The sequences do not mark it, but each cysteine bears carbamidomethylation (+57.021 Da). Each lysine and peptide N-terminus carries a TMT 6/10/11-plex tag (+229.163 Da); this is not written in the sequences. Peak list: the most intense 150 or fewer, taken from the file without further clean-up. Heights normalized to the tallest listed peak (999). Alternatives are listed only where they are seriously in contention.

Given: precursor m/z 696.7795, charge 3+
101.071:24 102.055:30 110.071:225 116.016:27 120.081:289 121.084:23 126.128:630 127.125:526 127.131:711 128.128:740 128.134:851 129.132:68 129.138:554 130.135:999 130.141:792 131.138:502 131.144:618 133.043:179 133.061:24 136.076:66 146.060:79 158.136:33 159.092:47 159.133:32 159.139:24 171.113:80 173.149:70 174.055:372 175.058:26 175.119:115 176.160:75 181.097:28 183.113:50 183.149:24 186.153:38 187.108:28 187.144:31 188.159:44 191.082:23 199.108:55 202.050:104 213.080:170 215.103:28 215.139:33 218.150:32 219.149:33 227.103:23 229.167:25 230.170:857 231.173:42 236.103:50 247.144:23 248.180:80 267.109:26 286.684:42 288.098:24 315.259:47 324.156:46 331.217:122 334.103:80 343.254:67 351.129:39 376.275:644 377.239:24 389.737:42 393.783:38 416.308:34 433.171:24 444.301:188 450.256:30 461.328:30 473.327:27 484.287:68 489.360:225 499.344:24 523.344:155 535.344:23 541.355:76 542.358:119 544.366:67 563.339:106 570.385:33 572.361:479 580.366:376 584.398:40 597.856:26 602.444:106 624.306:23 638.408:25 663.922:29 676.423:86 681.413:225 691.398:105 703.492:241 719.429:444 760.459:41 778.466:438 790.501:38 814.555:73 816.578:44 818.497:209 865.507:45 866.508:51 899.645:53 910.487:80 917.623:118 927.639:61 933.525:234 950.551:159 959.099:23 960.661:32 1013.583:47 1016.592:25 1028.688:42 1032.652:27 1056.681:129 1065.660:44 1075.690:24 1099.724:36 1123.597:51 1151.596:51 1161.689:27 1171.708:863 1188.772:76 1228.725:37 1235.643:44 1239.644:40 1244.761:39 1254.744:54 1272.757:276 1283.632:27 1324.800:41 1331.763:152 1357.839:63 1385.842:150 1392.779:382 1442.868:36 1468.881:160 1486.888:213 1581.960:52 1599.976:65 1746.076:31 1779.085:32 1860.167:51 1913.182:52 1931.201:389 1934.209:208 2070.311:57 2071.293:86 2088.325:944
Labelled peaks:
mz,ion
130.14,reporter ion
2088.33,precursor
1171.71,b6
230.17,intact tag
128.13,reporter ion
130.14,reporter ion
128.13,reporter ion
127.13,reporter ion
376.28,y1
126.13,reporter ion
131.14,reporter ion
129.14,reporter ion
127.13,reporter ion
131.14,reporter ion
1272.76,b7
703.49,y4
489.36,y2
1486.89,b9
1468.88,b9-H2O
1385.84,b8
1056.68,b5
917.62,y6
602.44,y3
814.56,b3
129.13,reporter ion
343.25,b1
1599.98,b10
1357.84,a8
927.64,b4
1254.74,b7-H2O
899.65,a4
1581.96,b10-H2O
315.26,a1
816.58,y5
231.17,intact tag M+1
1028.69,a5
1244.76,a7
1746.08,y11
102.06,immonium E
1032.65,y7
1161.69,y8
Assignment: LNKLEDTITLIK
Conf.: 0.99
Next best: none close
Modified residues: only the fixed ones
Chemical formula: C87[13C]12H173N18[15N]3O26
Monoisotopic mass: 2087.3174 Da
Mass error: -0.4 ppm
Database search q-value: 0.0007
Species: Homo sapiens
Observed mass: 2087.317 Da
Stretches of unproven order: N2-K3

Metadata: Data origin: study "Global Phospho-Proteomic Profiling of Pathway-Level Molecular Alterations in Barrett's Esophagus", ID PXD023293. The sample was prepared from Homo sapiens. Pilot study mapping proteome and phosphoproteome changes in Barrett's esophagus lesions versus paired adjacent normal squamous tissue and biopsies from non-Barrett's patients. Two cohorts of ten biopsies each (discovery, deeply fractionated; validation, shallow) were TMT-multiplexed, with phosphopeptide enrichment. Sample conditions: material: esophageal biopsy; multiplexed: Barrett's esophagus, paired adjacent normal and non-Barrett's control biopsies. The sample was digested using trypsin. Instrument used: Q Exactive HF-X. Multiply charged fragments may be listed at their singly charged m/z, since the data were charge-deconvoluted.